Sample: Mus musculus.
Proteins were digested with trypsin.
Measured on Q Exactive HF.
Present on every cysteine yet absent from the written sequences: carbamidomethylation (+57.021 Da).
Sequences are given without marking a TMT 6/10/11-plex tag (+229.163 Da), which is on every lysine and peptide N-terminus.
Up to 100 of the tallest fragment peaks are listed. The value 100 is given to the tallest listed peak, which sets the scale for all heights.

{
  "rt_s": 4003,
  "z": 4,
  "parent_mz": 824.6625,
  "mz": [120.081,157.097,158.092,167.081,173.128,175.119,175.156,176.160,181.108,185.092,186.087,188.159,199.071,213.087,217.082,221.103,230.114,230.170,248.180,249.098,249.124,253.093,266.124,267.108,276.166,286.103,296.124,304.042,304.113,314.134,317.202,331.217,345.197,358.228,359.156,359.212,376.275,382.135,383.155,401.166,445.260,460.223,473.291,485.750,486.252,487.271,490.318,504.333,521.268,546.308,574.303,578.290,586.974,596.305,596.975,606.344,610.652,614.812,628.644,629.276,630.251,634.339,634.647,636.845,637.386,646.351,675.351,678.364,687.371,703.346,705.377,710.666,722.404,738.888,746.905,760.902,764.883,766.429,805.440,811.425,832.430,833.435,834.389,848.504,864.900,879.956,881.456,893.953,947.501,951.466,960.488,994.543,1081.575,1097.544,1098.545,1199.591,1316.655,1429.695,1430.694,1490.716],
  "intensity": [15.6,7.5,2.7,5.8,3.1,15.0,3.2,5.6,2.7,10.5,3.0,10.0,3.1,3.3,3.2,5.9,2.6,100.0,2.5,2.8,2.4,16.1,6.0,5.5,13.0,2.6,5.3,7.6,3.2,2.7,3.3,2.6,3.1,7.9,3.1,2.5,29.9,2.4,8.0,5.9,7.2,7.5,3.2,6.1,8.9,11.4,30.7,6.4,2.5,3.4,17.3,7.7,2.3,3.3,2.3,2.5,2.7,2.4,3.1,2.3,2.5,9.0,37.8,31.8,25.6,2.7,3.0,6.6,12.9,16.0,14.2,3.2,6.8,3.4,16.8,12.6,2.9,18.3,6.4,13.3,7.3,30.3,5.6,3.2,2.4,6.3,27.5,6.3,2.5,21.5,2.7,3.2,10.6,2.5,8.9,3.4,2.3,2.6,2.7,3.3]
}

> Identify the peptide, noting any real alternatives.
SQEEPKDTFEHDPSESIDEFNK
Conf.: secure

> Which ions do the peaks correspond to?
{"376.275": "y(1) +K", "490.318": "y(2) +N", "637.386": "y(3) +F", "766.429": "y(4) +E", "881.456": "y(5) +D", "994.543": "y(6) +I", "1081.575": "y(7) +S", "317.202": "b(1) +S", "445.260": "b(2) +Q", "574.303": "b(3) +E", "703.346": "b(4) +E", "636.845": "b(7)++ +PKD", "687.371": "b(8)++ +T", "760.902": "b(9)++ +F", "893.953": "b(11)++ +EH", "596.305": "b(11)+++", "951.466": "b(12)++ +D", "634.647": "b(12)+++", "473.291": "y(2)-NH3", "678.364": "b(8)-H2O++", "546.308": "a(3)", "675.351": "a(4)", "286.103": "SES-H2O internal", "296.124": "PSE-H2O internal", "304.113": "SES internal", "314.134": "PSE internal", "382.135": "EHD internal", "401.166": "PSES internal", "629.276": "PSESID internal", "947.501": "PKDTFE internal", "120.081": "imm F", "230.170": "tag ion"}

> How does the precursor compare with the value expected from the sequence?
The error is +2.2 ppm relative to the theoretical m/z of 824.6607.

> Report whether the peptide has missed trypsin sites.
It contains 1, located after K6.